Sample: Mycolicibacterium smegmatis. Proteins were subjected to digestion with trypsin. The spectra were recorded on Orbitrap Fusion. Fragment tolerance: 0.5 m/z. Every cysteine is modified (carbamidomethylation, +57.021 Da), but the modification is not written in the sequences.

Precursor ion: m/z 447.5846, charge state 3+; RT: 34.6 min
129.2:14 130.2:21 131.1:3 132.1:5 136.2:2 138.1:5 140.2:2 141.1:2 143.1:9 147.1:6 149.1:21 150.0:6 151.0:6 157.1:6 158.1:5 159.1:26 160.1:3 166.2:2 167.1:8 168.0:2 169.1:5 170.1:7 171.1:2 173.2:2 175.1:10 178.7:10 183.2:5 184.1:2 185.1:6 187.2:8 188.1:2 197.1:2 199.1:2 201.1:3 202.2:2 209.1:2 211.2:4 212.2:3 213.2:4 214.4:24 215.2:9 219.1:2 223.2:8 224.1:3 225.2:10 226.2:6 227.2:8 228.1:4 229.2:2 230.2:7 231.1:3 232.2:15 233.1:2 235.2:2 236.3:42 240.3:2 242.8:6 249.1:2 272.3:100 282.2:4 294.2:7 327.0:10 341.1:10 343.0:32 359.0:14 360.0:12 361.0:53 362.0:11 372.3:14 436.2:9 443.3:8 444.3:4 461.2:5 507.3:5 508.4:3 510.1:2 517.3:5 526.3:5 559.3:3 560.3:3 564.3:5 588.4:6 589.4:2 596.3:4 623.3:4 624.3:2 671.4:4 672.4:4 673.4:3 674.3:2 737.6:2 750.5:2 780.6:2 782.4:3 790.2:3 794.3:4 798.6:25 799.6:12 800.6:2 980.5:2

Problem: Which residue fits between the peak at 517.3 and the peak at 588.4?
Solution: The difference is 71.1, which corresponds to alanine (A), residue mass 71.0.

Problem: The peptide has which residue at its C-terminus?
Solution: R, arginine.

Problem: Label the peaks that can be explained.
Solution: a1 = 129.2; y1 = 175.1; b4(2+) = 272.3; y5 = 517.3; y6 = 588.4; y6 iso1 = 589.4; y8 = 798.6; y8 iso1 = 799.6

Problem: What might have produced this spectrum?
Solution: RRDDPLAALSAR, probability 0.99